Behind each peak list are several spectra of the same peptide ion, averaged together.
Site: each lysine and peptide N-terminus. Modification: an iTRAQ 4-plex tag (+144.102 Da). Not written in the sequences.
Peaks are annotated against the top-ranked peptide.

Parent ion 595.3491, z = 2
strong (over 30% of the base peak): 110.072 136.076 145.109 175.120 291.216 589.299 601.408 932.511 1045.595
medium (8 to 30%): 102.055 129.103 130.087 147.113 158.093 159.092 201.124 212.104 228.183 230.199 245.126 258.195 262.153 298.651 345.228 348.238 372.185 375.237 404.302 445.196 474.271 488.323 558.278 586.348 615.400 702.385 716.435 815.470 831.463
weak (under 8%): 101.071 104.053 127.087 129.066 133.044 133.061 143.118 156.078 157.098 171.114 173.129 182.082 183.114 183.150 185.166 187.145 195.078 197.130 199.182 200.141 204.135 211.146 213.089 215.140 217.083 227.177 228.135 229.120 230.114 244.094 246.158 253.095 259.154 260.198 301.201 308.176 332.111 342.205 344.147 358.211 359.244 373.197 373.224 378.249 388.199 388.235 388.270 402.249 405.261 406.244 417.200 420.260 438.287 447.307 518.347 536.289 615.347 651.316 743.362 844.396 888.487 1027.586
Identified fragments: 175.120 y1 +R, 262.153 y2 +S, 375.237 y3 +I, 488.323 y4 +I, 601.408 y5 +I, 716.435 y6 +D, 831.463 y7 +D, 932.511 y8 +T, 258.195 b1 +I, 359.244 b2 +T, 474.271 b3 +D, 589.299 b4 +D, 702.385 b5 +I, 815.470 b6 +I, 158.093 y1-17, 245.126 y2-17, 358.211 y3-17, 230.199 a1, 586.348 p-18^2, 332.111 int(TDD), 342.205 int(DII), 344.147 int(DDI), 445.196 int(TDDI), 145.109 whole tag
Suggested sequence: ITDDIIISR, probability 99%
Chemical formula: C49[13C]3H92N13[15N]O17 | Matched intensity: 42% | Bonds covered: 8 of 8 | Stretches of unproven order: none

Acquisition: Sample: Plasmodium falciparum. Acquired with HCD fragmentation.